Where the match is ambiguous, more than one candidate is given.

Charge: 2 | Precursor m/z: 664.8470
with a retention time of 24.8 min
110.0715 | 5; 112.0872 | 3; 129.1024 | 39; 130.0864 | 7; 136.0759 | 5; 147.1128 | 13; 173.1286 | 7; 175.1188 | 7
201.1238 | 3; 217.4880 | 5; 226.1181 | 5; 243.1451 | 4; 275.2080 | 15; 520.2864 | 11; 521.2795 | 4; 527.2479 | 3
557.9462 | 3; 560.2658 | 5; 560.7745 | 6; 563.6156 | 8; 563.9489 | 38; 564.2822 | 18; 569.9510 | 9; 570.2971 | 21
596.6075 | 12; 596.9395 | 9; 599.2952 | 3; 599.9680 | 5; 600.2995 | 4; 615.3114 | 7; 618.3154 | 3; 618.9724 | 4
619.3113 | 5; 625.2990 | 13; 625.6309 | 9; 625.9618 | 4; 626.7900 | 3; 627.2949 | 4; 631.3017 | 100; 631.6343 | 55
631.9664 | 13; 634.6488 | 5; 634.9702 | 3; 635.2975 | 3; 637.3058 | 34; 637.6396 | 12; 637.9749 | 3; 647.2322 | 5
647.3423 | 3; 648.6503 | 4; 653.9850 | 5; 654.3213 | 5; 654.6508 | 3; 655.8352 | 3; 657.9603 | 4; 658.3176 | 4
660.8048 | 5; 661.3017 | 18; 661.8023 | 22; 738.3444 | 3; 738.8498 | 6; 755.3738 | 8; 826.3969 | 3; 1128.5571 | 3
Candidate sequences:
* VTSGTKPNSFYK, fairly high, 90%
Modifications: none; Molecular formula: C60H93N15O19; Explained intensity: 17%; Bonds covered: 6 of 11; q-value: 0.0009; Order not shown by the fragments: G4-K6, N8-Y11
Assignments:
- y1-H2O, 129.10
- y1-NH3, 130.09
- Imm-Y, 136.08
- y1, 147.11
- a2, 173.13
- b2, 201.12
- y9 2+, 521.28
- y4-NH3, 527.25
- y11 2+, 615.31
- p-H2O 2+, 655.84
- y5, 658.32
- y6-NH3, 738.34
- y6, 755.37
- y10, 1128.56

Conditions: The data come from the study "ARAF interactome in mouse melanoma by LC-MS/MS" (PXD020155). The sample was obtained from Mus musculus. The sample: strain: NRAS-mutated mouse melanoma cells; material: cultured melanoma cells; medium: HAM F-12 with 10% fetal bovine serum; extract: anti-ARAF immunoprecipitation, on-bead tryptic digest. Enzyme used for proteolysis: trypsin. The instrument was Q Exactive HF-X, and the fragmentation method was HCD.